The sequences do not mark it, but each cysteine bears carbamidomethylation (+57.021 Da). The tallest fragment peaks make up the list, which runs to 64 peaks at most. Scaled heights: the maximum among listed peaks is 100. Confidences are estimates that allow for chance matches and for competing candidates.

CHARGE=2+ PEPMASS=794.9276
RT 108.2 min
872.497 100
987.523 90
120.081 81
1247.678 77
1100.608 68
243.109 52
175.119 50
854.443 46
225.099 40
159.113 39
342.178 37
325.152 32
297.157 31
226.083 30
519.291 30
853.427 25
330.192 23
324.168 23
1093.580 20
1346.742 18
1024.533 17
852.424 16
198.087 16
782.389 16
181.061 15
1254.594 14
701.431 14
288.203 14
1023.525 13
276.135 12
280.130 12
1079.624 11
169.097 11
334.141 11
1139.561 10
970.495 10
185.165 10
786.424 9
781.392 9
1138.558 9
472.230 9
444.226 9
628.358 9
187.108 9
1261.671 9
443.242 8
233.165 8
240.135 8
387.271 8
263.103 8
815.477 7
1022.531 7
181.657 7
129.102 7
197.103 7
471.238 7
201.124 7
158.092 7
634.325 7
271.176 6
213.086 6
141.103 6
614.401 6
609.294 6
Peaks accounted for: 175.12 (y1 +R) | 288.20 (y2 +L) | 387.27 (y3 +V) | 614.40 (y5 +NL) | 701.43 (y6 +S) | 815.48 (y7 +N) | 872.50 (y8 +G) | 987.52 (y9 +D) | 1100.61 (y10 +L) | 1247.68 (y11 +F) | 1346.74 (y12 +V) | 243.11 (b2 +QN) | 342.18 (b3 +V) | 158.09 (y1-NH3) | 271.18 (y2-NH3) | 970.50 (y9-NH3) | 225.10 (b2-H2O) | 226.08 (b2-NH3) | 324.17 (b3-H2O) | 325.15 (b3-NH3) | 471.24 (b4-H2O) | 120.08 (F immonium)
Best hit: QNVFLDGNSNLVLR
Confidence: very high
Chemical formula: C69H113N21O22 | Precursor mass error: +2.4 ppm | Explained intensity: 58% | Cleavages seen: 11 of 13 | From protein: Possible beta-1,3-glucanase (Rv0315, O07242) | Protein positions: 104-117 | Protein's organism: Mycobacterium tuberculosis | Neutral mass: 1587.841 Da | Order taken from the database: Q1-N2, N10-L11

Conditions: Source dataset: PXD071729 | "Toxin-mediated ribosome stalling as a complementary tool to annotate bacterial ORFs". The specimen is from Mycobacterium tuberculosis H37Rv. Proteolytic enzyme: trypsin. Instrument used: Orbitrap Eclipse.